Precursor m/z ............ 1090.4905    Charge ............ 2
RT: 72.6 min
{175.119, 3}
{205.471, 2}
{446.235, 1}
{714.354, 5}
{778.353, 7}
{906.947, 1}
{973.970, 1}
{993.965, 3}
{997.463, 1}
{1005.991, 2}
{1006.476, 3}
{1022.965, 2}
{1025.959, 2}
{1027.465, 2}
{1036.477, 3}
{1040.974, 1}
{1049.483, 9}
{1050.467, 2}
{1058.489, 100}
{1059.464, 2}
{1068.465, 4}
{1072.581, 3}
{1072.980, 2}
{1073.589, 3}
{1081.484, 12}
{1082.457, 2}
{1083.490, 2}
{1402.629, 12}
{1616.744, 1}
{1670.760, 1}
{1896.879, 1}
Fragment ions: {"y_1": 175.119, "y_4": 446.235, "y_7-CH4SO": 714.354, "y_7": 778.353, "precursor-CH4SO++": 1058.489, "precursor-H2O++": 1081.484, "b_13": 1402.629}
Hits:
- ETFGVNNAVYGIDAM(+15.99)NPSSR + a sodium ion in place of a proton (+21.982 Da) (site open) - 0.40

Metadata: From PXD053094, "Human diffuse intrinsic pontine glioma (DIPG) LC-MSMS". This sample is of Homo sapiens origin. The sample: material: anti-Flag immunoprecipitate from whole-cell lysate; extract: Flag affinity pull-down, SDS-PAGE gel bands. The proteins were cleaved with trypsin. MS2 spectra: HCD, acquired on Q Exactive HF.